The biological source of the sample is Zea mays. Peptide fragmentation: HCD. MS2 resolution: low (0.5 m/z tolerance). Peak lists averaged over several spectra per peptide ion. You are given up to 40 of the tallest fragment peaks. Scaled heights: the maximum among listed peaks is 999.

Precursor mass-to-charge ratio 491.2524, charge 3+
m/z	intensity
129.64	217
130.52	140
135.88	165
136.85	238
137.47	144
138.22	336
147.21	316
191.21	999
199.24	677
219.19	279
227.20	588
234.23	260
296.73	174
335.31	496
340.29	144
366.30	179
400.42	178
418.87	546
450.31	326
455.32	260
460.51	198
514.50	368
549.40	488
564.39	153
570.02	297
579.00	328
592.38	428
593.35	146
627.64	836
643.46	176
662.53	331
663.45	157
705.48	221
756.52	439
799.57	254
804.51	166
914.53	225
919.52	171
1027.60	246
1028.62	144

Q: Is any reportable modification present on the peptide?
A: Negative.

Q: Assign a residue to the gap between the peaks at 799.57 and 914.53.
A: The spacing of 114.96 matches aspartate (D), whose residue mass is 115.03.

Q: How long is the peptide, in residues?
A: Number of residues: 13.

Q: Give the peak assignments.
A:
147.21: y1 +K
234.23: y2 +S
335.31: y3 +T
450.31: y4 +D
549.40: y5 +V
662.53: y6 +L
799.57: y7 +H
400.42: y7^2+
914.53: y8 +D
1027.60: y9 +L
514.50: y9^2+
579.00: y10^2+ +E
627.64: y11^2+ +P
418.87: y11^3+
219.19: b2 +FA
191.21: a2
1028.62: y9 isotope

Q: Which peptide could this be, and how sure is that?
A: FAPELDHLVDTSK
Confidence in the match: confident, 99%
Close rivals: -